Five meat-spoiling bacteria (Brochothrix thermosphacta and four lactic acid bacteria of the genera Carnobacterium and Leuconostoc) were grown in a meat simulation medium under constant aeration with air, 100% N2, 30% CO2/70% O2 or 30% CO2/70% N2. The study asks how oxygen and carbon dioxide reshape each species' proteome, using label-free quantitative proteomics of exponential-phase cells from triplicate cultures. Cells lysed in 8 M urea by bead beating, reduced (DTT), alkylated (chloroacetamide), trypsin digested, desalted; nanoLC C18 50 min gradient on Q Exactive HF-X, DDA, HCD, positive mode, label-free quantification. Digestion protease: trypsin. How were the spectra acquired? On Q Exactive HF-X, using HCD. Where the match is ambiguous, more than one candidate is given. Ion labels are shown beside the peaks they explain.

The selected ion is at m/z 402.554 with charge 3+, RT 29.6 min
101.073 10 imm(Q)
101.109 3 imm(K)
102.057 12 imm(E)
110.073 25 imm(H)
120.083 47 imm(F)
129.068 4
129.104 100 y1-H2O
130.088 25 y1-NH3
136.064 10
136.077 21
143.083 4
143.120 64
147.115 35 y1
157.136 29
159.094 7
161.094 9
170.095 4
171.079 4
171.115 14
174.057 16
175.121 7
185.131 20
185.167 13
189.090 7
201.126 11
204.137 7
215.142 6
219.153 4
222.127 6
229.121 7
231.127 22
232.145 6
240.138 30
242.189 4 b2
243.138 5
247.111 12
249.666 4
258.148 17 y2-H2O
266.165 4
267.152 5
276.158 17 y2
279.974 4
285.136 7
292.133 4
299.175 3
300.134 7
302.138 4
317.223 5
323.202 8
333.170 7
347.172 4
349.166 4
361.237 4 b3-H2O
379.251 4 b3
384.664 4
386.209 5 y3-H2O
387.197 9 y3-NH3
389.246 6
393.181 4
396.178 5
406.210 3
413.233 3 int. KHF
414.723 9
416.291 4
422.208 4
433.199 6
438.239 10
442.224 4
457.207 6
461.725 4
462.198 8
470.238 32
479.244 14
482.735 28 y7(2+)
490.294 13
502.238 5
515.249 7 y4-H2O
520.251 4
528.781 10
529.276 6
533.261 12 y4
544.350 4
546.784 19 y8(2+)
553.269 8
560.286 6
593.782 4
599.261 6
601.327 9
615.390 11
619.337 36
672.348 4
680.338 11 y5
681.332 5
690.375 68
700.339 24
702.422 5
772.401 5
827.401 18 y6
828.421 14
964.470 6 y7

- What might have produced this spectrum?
  IKHFFEQEK (prob. 99%)

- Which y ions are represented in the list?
  y1, y2, y4, y5, y6, y7 and y8.

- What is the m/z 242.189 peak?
  Ion b2 is the peak at m/z 242.189: the first 2 residues (IK), charge 1+.

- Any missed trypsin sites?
  1; cleavage was missed after K2.